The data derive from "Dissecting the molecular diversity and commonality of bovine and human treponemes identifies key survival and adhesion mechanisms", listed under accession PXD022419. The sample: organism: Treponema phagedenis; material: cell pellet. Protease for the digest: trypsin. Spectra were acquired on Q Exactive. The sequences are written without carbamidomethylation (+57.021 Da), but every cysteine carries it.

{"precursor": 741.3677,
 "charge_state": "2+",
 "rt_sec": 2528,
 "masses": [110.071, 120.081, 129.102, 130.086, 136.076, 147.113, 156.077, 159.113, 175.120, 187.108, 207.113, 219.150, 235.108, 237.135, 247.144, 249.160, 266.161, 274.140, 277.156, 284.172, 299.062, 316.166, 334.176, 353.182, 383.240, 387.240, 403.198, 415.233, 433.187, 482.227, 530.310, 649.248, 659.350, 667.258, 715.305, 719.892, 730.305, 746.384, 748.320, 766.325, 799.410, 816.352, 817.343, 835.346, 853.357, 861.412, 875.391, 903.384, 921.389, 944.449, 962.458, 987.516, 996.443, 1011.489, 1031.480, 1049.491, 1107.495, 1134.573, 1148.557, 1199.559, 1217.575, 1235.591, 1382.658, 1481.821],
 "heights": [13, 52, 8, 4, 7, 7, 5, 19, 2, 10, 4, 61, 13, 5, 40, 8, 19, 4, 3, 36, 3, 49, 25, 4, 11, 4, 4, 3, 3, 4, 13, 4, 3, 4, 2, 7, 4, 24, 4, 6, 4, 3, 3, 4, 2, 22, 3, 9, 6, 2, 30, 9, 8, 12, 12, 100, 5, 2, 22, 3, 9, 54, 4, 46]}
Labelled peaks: 110.071: imm. H | 120.081: imm. F | 129.102: y1-H2O | 130.086: y1-NH3 | 147.113: y1 | 159.113: internal-SV-CO | 187.108: internal-SV | 207.113: internal-FS-CO | 219.150: a2 | 235.108: internal-FS | 237.135: internal-VH | 247.144: b2 | 266.161: y2-H2O | 274.140: internal-SVS | 284.172: y2 | 316.166: b3-H2O | 334.176: b3 | 383.240: y3 | 415.233: b4-H2O | 530.310: y4 | 659.350: y5 | 746.384: y6 | 861.412: y7 | 944.449: y8-H2O | 962.458: y8 | 1031.480: y9-H2O | 1049.491: y9 | 1148.557: y10 | 1217.575: y11-H2O | 1235.591: y11 | 1382.658: y12
Best candidate: VFSVSTDSEFVHK 99%
Modified residues: none
Chemical formula: C67H100N16O22
Monoisotopic mass: 1480.7198 Da
Precursor mass error: +0.7 ppm
Explained intensity: 77%
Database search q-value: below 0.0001
Neutral mass: 1480.721 Da
Residues the ladder does not order: none